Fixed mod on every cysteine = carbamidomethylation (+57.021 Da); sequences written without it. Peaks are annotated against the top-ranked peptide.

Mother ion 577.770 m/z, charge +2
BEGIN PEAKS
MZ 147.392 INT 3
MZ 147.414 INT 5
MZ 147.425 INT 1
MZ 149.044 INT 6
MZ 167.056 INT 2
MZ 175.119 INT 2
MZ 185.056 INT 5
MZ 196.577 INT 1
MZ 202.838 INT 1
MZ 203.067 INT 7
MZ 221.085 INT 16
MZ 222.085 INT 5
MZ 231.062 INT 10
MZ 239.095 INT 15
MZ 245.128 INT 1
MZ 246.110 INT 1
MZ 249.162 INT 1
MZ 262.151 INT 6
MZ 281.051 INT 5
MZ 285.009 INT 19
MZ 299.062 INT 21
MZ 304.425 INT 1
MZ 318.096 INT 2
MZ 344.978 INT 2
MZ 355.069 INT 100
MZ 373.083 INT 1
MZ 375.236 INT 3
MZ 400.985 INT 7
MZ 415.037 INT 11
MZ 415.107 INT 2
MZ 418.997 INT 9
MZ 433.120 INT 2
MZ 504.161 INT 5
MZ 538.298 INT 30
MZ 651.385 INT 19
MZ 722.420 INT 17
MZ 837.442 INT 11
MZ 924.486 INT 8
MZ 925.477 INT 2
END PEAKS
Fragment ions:
- 175.119: y1 +R
- 262.151: y2 +S
- 375.236: y3 +I
- 538.298: y4 +Y
- 651.385: y5 +I
- 722.420: y6 +A
- 837.442: y7 +D
- 924.486: y8 +S
- 231.062: b2 +DD
- 318.096: b3 +S
- 433.120: b4 +D
- 504.161: b5 +A
- 245.128: y2-NH3
- 415.107: b4-H2O
- 203.067: a2
Possible peptides:
1. DDSDAIYISR, probability 99%
Formula: C48H75N13O20
Explained intensity: 34%
Bond coverage: 8 of 9
Precursor neutral mass: 1153.525 Da

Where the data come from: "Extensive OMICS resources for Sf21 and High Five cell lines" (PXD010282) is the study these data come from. Species in the dataset: Spodoptera frugiperda and Trichoplusia ni. Sample details: strain: High Five; material: cells; extract: tryptic peptides, high pH reversed-phase prefractionated; method: MaxQuant Andromeda peak list, HCD FTMS. Proteolysis: trypsin. Note that fragments of known charge are reported as if singly charged.